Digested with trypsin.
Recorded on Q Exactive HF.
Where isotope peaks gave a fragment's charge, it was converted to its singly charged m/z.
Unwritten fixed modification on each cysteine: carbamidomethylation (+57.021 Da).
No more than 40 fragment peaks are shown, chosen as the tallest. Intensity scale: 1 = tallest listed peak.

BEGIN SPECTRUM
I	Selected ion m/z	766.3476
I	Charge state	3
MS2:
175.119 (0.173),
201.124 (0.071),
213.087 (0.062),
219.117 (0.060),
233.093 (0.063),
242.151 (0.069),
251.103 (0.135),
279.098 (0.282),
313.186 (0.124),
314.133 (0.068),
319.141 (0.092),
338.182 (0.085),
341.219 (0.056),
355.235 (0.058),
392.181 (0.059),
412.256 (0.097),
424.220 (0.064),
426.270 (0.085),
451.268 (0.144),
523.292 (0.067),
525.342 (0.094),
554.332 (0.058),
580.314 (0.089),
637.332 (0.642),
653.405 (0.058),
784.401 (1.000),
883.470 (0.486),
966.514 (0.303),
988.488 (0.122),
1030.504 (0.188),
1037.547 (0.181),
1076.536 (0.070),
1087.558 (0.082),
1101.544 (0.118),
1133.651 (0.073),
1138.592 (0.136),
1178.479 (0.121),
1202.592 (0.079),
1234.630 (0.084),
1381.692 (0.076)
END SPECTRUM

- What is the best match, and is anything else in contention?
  {"YDLSEDAATETAM(ox)VFGELYR": "confident"}

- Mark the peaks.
    784.401 y6+
  637.332 y5+
  883.470 y7+
  279.098 b2+
  1030.504 y8+
  1037.547 y9-CH4SO+
  175.119 y1+
  451.268 y3+
  1138.592 y10-CH4SO+
  251.103 a2+
  1178.479 b11-H2O+
  1101.544 y9+
  580.314 y4+
  338.182 y2+
  1202.592 y10+
  201.124 internal LS
  392.181 b3+